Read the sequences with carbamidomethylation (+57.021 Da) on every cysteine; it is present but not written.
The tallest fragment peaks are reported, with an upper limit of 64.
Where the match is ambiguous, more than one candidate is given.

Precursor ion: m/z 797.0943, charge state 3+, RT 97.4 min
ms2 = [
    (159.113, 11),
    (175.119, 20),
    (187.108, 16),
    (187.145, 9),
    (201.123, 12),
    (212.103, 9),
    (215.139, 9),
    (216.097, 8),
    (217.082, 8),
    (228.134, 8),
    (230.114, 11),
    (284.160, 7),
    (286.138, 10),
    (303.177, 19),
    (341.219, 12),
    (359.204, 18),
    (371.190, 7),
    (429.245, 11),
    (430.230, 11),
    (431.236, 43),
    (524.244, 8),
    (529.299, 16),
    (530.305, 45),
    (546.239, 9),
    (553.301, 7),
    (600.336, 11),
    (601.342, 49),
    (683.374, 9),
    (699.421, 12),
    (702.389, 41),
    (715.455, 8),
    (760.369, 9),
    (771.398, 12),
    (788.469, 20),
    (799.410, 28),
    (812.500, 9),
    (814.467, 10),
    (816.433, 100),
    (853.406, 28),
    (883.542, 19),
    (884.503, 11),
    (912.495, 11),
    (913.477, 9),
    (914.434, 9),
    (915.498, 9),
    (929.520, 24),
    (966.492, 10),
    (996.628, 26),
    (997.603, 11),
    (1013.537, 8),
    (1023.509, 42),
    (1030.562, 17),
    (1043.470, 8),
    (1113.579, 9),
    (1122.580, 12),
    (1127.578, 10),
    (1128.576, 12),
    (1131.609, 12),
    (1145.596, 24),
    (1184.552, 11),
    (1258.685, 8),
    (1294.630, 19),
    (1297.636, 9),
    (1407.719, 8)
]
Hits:
* LSTQVATLTSELDTLNTAVQQR (confidence 0.99)
Modified residues: none
Molecular formula: C100H173N29O38
Mass error: +4.8 ppm
Share of listed intensity explained: 58%
Protein match: Nuclear mitotic apparatus protein 1 (NUMA1, A0ABI0P0E9)
Protein positions: 495-516
Protein's organism: Bos taurus
Order not fixed by the main ion series: L1-S2, T3-Q4, T7-L8, T9-E11
Matched peaks:
mz,ion
175.119,y1
303.177,y2
431.236,y3
530.305,y4
601.342,y5
702.389,y6
816.433,y7
929.520,y8
1030.562,y9
1145.596,y10
1258.685,y11
201.123,b2
430.230,b4
529.299,b5
600.336,b6
814.467,b8
799.410,y7-NH3
912.495,y8-NH3
1013.537,y9-NH3
1127.578,y10-H2O
284.160,b3-H2O
683.374,b7-H2O
1113.579,b11-H2O
187.145,internal-TL-CO
212.103,internal-TQ-H2O
215.139,internal-TL
216.097,internal-NT
217.082,internal-SE
228.134,internal-QV
230.114,internal-TQ
1128.576,y10-H2O 13C
Another precursor seems to contribute: SVLGDVGITEVFSDR (2+, m/z 797.41): b2 187.108, y4 524.244, y7 853.406, y8 966.492, y9 1023.509, y10 1122.580, y12 1294.630, y13 1407.719

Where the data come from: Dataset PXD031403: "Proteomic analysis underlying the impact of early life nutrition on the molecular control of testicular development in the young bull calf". organism=Bos taurus. Conditions of this sample: material: testes parenchyma. Digestion: trypsin. Peptides were fragmented with HCD and the spectra were recorded on Q Exactive.